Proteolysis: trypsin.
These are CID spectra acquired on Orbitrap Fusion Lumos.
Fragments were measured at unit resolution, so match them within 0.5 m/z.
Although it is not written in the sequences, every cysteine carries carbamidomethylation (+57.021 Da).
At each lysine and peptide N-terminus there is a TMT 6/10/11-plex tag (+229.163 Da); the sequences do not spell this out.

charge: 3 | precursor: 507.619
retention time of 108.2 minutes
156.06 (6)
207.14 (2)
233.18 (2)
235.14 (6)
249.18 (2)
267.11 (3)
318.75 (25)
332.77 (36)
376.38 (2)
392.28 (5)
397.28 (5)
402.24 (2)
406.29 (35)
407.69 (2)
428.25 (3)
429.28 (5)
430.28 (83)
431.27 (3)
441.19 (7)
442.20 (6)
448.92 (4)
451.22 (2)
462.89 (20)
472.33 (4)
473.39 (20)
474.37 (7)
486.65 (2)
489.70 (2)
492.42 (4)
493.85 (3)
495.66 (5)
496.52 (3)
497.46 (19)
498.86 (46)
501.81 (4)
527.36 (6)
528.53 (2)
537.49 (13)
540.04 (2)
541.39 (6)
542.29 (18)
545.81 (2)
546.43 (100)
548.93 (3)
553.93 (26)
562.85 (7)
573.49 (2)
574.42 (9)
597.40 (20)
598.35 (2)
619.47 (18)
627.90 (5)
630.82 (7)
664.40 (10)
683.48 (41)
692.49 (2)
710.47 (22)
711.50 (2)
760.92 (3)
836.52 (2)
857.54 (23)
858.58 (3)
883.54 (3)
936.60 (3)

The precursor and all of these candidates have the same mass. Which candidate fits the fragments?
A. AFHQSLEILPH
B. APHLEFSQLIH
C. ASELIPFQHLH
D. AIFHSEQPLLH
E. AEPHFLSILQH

E (AEPHFLSILQH). Totals of matched b and y ions: 4 for A, 5 for B, 4 for C, 3 for D and 17 for E.

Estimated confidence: very strong, 99%
Explained peaks: 156.06 y1; 267.11 y2-NH3; 332.77 b4(2+); 397.28 y3; 406.29 b5(2+); 429.28 y7(2+); 430.28 b2; 431.27 b2 isotope; 462.89 b6(2+); 492.42 y4-H2O; 497.46 b7-H2O(2+); 527.36 b3; 528.53 b3 isotope; 537.49 y9-H2O(2+); 546.43 y9(2+); 553.93 b8-H2O(2+); 562.85 b8(2+); 597.40 y5; 598.35 y5 isotope; 619.47 b9(2+); 664.40 b4; 683.48 b10(2+); 710.47 y6; 711.50 y6 isotope; 857.54 y7; 858.58 y7 isotope